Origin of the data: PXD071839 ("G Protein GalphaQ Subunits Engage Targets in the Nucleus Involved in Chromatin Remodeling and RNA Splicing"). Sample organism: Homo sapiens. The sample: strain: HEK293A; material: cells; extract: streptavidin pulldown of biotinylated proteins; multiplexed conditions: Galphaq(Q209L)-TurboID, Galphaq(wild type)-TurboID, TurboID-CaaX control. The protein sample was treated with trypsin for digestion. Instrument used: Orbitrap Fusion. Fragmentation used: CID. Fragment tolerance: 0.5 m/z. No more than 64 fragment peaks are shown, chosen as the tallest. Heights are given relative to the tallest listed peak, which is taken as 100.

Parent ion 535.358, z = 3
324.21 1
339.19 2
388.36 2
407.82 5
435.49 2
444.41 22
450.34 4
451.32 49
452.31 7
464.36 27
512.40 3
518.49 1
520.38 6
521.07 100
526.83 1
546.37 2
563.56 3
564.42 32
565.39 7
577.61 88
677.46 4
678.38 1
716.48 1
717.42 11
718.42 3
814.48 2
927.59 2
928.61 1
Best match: [TMTpro]-ADLIPLLLK[TMTpro], 95%
Chemical formula: C64[13C]14H136N12[15N]4O18; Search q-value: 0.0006; Protein match: Ankyrin repeat domain-containing protein 27 (ANKRD27, Q96NW4); Residues whose order the peaks leave open: A1-I4
Peak annotations:
b5^2 407.82
y5^2 444.41
y1 451.32
y1 isotope 452.31
b6^2 464.36
b7^2 521.07
y2 564.42
y2 isotope 565.39
b8^2 577.61
y3 677.46
y3 isotope 678.38
b4 717.42
b4 isotope 718.42
b5 814.48
b6 927.59
b6 isotope 928.61